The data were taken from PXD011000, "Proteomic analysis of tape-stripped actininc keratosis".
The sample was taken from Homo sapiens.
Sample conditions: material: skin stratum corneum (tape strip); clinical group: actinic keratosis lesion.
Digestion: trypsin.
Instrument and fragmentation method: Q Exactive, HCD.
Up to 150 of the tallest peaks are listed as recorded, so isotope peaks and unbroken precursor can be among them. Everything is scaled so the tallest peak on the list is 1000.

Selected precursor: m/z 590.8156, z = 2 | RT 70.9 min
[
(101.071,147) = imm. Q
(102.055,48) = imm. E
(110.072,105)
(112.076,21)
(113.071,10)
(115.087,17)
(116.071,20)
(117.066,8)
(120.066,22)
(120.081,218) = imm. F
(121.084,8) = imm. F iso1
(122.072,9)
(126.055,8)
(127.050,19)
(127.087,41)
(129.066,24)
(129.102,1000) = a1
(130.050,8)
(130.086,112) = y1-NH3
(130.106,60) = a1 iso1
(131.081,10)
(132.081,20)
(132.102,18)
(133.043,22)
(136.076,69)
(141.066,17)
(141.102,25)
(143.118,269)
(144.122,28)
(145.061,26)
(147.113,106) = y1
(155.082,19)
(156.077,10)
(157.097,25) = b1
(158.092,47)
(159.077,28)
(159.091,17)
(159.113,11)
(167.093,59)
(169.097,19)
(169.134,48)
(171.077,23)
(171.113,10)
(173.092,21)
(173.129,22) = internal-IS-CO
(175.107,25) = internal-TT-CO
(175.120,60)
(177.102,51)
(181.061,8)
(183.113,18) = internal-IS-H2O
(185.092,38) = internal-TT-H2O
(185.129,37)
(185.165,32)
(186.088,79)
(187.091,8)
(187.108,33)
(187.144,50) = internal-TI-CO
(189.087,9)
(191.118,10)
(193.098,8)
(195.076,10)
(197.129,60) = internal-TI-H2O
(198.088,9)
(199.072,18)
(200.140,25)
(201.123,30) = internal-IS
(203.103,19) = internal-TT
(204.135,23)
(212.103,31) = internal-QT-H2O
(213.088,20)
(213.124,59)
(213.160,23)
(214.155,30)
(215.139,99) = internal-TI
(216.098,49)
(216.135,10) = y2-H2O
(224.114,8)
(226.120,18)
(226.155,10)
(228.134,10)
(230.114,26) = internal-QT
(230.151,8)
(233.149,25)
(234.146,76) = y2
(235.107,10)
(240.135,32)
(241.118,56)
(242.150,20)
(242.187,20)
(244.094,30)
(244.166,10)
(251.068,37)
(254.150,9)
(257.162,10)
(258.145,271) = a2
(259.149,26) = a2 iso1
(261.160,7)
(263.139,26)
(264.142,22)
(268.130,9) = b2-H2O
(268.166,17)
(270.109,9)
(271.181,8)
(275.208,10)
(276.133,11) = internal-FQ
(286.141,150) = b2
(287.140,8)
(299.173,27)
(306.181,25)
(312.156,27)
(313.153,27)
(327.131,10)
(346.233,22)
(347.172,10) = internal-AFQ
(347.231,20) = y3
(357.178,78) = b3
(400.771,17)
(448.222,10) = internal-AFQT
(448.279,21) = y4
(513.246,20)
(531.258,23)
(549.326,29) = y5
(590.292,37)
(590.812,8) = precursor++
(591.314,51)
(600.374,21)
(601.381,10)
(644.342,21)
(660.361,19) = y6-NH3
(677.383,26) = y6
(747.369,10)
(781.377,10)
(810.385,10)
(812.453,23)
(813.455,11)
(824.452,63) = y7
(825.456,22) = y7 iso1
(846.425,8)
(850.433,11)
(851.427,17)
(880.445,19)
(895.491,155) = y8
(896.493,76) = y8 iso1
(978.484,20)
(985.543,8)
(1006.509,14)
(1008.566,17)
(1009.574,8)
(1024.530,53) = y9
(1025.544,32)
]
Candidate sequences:
- [Carbamidomethyl]-VEAFQTTISK: 0.85
Theoretical neutral mass: 1179.6136 Da; Mass error: +2.6 ppm; Bonds covered: 9 of 9; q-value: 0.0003; Source protein: Proteasome activator complex subunit 2 (PSME2, Q9UL46); Organism: Homo sapiens; Order not shown by the fragments: none